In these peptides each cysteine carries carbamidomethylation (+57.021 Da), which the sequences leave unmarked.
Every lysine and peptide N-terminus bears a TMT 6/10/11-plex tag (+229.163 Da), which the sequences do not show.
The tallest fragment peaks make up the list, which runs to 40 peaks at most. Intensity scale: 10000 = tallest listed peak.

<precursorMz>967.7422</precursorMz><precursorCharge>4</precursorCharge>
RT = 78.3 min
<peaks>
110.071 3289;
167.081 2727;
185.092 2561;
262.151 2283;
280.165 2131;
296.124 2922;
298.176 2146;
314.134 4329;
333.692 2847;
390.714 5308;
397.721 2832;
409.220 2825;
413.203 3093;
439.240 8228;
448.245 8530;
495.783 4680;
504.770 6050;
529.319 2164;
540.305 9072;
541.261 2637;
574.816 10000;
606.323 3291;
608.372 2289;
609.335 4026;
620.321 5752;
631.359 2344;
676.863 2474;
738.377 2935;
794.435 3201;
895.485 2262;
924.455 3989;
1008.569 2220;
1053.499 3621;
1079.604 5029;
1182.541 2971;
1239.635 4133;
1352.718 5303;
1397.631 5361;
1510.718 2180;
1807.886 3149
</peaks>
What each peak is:
* 262.151 = y2
* 409.220 = y3
* 609.335 = y5
* 738.377 = y6
* 924.455 = y7
* 1053.499 = y8
* 1182.541 = y9
* 1397.631 = y11
* 1510.718 = y12
* 1807.886 = y15
* 608.372 = b4
* 794.435 = b6
* 397.721 = b6 2+
* 895.485 = b7
* 448.245 = b7 2+
* 1008.569 = b8
* 1079.604 = b9
* 540.305 = b9 2+
* 1239.635 = b10
* 620.321 = b10 2+
* 1352.718 = b11
* 676.863 = b11 2+
* 439.240 = b7-H2O 2+
* 495.783 = b8-H2O 2+
* 167.081 = internal-PS-H2O
* 185.092 = internal-PS
* 280.165 = internal-LPS-H2O
* 296.124 = internal-PSE-H2O
* 298.176 = internal-LPS
* 314.134 = internal-PSE
* 413.203 = internal-PSEV
* 541.261 = internal-PSEVQ
* 110.071 = imm. H
Peptide candidates: {"GHALGETLACLPSEVQPAPSLLSQEEWESLFSR": "99%"}
Modifications: only the fixed ones; Calculated monoisotopic mass: 3866.9352 Da; Bond coverage: 17 of 32; Taxon: Mus musculus; Order taken from the database: G1-L4, G5-E6, P12-A18, P19-L21, S23-Q24, S29-L30, S32-R33

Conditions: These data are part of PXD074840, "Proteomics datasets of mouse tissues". Organism: Mus musculus. Sample details: strain: C57BL/6N; sex: male and female mixed in TMT set. Proteins were cut into peptides with trypsin. Spectra were recorded on Orbitrap Exploris 240 using HCD fragmentation.